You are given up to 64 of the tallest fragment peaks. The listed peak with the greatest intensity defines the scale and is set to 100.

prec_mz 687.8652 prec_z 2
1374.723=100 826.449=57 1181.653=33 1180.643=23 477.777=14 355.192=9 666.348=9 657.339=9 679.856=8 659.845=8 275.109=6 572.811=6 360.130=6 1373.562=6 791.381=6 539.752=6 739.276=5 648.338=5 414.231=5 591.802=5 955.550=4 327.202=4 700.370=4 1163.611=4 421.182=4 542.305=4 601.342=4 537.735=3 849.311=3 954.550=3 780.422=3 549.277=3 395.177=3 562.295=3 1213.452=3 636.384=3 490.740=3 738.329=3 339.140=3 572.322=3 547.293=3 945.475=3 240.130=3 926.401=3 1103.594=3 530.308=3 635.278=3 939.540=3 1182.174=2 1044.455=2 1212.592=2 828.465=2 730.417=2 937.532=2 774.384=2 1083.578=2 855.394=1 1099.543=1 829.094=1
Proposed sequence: GHPEKPQANLQR, secure
Elemental formula: C58H95N21O18 | Mass error: -0.4 ppm | Backbone bonds with an ion: 6 of 11 | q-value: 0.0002 | Protein: Epididymis-specific alpha-mannosidase (Man2b2, O54782) | Location: 911-922
Peak annotations:
parent	1374.723
y7	826.449
y10 M+1	1181.653
y10	1180.643
y8++	477.777
b11-H2O++	591.802
y10-NH3	1163.611
b4	421.182
y9++	542.305
y5	601.342
y8	954.550
b5	549.277
y4	530.308
y8-NH3	937.532
b7	774.384
y9	1083.578

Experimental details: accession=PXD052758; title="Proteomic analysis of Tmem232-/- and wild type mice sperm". Species sampled: Mus musculus. Proteolysis was carried out with trypsin. Spectra from timsTOF Pro. These are deconvoluted peaks, so an ion of higher charge, the precursor included, can appear at its 1+ m/z.